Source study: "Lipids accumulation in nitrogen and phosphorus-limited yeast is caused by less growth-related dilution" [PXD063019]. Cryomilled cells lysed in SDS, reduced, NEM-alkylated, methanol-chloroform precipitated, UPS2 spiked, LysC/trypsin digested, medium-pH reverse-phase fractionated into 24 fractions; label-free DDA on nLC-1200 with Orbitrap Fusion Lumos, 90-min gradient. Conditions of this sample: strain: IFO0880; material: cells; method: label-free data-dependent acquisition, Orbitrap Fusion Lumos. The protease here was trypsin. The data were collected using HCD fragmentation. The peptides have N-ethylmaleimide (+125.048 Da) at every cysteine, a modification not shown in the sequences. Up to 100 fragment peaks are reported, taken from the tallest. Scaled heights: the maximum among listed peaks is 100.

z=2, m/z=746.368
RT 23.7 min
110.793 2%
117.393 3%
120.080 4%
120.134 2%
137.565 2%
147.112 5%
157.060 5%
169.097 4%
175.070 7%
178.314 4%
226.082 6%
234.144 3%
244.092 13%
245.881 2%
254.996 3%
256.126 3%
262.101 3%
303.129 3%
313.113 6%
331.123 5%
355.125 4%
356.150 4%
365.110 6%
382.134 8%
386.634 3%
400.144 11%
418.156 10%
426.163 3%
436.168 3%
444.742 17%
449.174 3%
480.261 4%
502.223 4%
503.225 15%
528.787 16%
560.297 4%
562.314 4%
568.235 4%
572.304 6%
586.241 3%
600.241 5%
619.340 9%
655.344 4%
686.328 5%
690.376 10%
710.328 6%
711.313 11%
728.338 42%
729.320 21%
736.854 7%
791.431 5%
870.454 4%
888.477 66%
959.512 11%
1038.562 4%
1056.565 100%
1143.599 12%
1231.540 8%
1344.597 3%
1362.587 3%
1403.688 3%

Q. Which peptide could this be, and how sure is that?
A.
1. SSSSSPAPTAGGGTISK (very strong, 99%)

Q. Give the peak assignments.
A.
m/z 147.112: y1
m/z 234.144: y2
m/z 562.314: y6
m/z 619.340: y7
m/z 690.376: y8
m/z 791.431: y9
m/z 888.477: y10
m/z 444.742: y10++
m/z 959.512: y11
m/z 480.261: y11++
m/z 1056.565: y12
m/z 528.787: y12++
m/z 1143.599: y13
m/z 572.304: y13++
m/z 175.070: b2
m/z 262.101: b3
m/z 436.168: b5
m/z 1038.562: y12-H2O
m/z 157.060: b2-H2O
m/z 244.092: b3-H2O
m/z 331.123: b4-H2O
m/z 418.156: b5-H2O
m/z 586.241: b7-H2O
m/z 169.097: int. PA